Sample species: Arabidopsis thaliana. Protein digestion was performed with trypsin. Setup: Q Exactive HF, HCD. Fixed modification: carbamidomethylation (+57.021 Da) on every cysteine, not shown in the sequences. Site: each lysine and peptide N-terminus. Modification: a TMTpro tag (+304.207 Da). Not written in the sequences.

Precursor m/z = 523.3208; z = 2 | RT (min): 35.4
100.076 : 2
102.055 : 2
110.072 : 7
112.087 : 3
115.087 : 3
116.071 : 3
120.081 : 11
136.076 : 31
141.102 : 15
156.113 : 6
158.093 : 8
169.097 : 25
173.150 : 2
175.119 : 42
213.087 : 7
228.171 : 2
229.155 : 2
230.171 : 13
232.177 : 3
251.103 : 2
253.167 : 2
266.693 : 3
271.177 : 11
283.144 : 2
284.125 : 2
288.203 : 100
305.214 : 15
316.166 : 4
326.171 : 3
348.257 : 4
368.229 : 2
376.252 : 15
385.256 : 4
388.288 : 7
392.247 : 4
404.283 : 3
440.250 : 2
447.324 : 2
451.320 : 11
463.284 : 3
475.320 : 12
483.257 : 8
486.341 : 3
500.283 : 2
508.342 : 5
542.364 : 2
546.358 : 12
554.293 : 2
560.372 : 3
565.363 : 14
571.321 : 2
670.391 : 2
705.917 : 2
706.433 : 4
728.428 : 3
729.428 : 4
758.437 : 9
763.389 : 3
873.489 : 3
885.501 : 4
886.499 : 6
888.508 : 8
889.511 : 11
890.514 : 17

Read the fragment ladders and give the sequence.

Taking the precursor at m/z 523.3208 with its charge of 2+, we get a neutral mass of 1044.627 Da.

y series (read from the C-terminus; start 19.018, water plus a proton):
y1 175.119: +156.101 = R
y2 288.203: +113.084 = L/I
y4 500.283: +212.080 = possibly D + P (order not shown)
y5 571.321: +71.038 = A
y6 670.391: +99.070 = V
Beyond the last y ion, up to the whole peptide (MH+): 375.24 = A with the terminal +304.21

b ladder, starting at 1.007 for a proton, read from the N-terminus:
b1 376.252: +375.245 = A with the terminal +304.21
b2 475.320: +99.068 = V
b3 546.358: +71.038 = A
b5 758.437: +212.079 = possibly D + P (order not shown)
Subtracting water and the last b ion from MH+: 269.19 = possibly L/I + R (order not shown)

Partial sequence: AVA[gap 212.079]LR. Leu and Ile weigh the same, so both are written L.

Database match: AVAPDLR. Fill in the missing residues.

The gap of 212.079 is PD, calculated 212.080.
Its calculated mass is 1044.625 Da, and the precursor gives 1044.627.

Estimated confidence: fairly high, 90%
Interpreted peaks: 112.087 (imm(R-NH3)), 141.102 (int AP-CO), 158.093 (y1-NH3), 169.097 (int AP), 175.119 (y1), 213.087 (int PD), 271.177 (y2-NH3), 284.125 (int APD), 288.203 (y2), 305.214 (tag ion), 326.171 (int PDL), 348.257 (a1), 376.252 (b1), 447.324 (a2), 475.320 (b2), 483.257 (y4-NH3), 500.283 (y4), 546.358 (b3), 554.293 (y5-NH3), 571.321 (y5), 670.391 (y6), 758.437 (b5)